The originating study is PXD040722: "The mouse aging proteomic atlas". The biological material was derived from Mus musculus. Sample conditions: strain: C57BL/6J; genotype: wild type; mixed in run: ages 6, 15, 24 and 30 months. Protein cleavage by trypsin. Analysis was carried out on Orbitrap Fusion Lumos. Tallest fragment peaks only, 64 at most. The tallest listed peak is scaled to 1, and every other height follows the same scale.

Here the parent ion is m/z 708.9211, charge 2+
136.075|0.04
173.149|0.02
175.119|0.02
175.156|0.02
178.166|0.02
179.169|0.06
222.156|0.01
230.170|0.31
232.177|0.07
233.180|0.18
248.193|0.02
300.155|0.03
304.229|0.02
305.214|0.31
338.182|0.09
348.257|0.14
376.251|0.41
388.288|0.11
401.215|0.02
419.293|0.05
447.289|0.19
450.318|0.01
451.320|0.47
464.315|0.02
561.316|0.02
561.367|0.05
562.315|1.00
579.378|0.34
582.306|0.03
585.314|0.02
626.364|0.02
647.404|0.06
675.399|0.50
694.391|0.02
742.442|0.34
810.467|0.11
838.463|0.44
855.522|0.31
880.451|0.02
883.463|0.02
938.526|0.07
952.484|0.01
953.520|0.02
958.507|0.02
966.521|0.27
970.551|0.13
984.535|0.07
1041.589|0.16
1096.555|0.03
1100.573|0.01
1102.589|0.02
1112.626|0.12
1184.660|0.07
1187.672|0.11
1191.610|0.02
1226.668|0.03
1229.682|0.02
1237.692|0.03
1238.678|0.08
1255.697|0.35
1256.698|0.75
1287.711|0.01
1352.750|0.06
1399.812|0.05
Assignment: (+304.21)-AADIYQK(+304.21) - leaning, 65%; else (+304.21)-AAIDYQK(+304.21) - doubtful, 10%
The order of two neighbouring residues is in doubt.
Precursor neutral mass: 1415.828 Da
Fragment matches (top candidate):
136.075|0.04 "immonium Y"
173.149|0.02 "?"
175.119|0.02 "?"
175.156|0.02 "?"
178.166|0.02 "?"
179.169|0.06 "?"
222.156|0.01 "?"
230.170|0.31 "?"
232.177|0.07 "?"
233.180|0.18 "?"
248.193|0.02 "?"
300.155|0.03 "int(ADI)"
304.229|0.02 "?"
305.214|0.31 "intact tag"
338.182|0.09 "?"
348.257|0.14 "a1"
376.251|0.41 "b1"
388.288|0.11 "?"
401.215|0.02 "?"
419.293|0.05 "a2"
447.289|0.19 "b2"
450.318|0.01 "?"
451.320|0.47 "y1"
464.315|0.02 "?"
561.316|0.02 "?"
561.367|0.05 "y2-H2O"
562.315|1.00 "b3"
579.378|0.34 "y2"
582.306|0.03 "?"
585.314|0.02 "?"
626.364|0.02 "?"
647.404|0.06 "a4"
675.399|0.50 "b4"
694.391|0.02 "?"
742.442|0.34 "y3"
810.467|0.11 "a5"
838.463|0.44 "b5"
855.522|0.31 "y4"
880.451|0.02 "?"
883.463|0.02 "?"
938.526|0.07 "a6"
952.484|0.01 "?"
953.520|0.02 "y5-NH3"
958.507|0.02 "?"
966.521|0.27 "b6"
970.551|0.13 "y5"
984.535|0.07 "?"
1041.589|0.16 "y6"
1096.555|0.03 "?"
1100.573|0.01 "?"
1102.589|0.02 "?"
1112.626|0.12 "?"
1184.660|0.07 "?"
1187.672|0.11 "?"
1191.610|0.02 "?"
1226.668|0.03 "?"
1229.682|0.02 "?"
1237.692|0.03 "?"
1238.678|0.08 "?"
1255.697|0.35 "?"
1256.698|0.75 "?"
1287.711|0.01 "?"
1352.750|0.06 "?"
1399.812|0.05 "?"